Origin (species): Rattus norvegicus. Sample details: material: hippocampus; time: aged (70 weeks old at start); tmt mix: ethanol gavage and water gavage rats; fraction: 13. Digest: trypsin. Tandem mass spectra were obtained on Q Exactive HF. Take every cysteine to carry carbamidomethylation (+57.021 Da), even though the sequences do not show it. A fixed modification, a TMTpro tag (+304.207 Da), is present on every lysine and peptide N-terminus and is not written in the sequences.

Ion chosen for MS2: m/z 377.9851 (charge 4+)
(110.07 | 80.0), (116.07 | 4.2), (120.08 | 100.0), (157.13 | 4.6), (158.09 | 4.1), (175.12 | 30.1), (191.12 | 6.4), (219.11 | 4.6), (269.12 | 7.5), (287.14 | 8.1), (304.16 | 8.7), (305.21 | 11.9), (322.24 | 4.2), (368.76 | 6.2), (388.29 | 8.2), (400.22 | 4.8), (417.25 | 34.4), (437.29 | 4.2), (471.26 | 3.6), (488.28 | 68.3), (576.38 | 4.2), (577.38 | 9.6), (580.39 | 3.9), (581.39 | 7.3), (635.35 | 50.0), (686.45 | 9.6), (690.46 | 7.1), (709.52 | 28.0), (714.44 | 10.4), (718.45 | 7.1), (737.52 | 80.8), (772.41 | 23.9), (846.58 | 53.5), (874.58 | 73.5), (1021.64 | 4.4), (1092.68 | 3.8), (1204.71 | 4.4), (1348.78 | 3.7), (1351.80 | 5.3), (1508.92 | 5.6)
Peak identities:
immonium H: 110.07
immonium F: 120.08
y(1)-NH3: 158.09
y(1): 175.12
int FA-CO: 191.12
int FA: 219.11
y(2)-NH3: 287.14
y(2): 304.16
tag ion: 305.21
y(3)-NH3: 400.22
y(3): 417.25
y(4)-NH3: 471.26
y(4): 488.28
y(5): 635.35
a(1): 709.52
b(1): 737.52
y(6): 772.41
a(2): 846.58
b(2): 874.58
b(3): 1021.64
b(4): 1092.68
prec: 1508.92
Peptide: KHFALER, 0.99
Modified residues: only the fixed ones
Elemental formula: C57[13C]14H115N15[15N]4O16
Theoretical neutral mass: 1507.9120 Da
Precursor mass error: -0.5 ppm
Matched intensity: 86%
Bonds covered: 6 of 6
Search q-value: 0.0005
Protein's organism: Rattus norvegicus
Precursor neutral mass: 1507.911 Da
Order taken from the database: none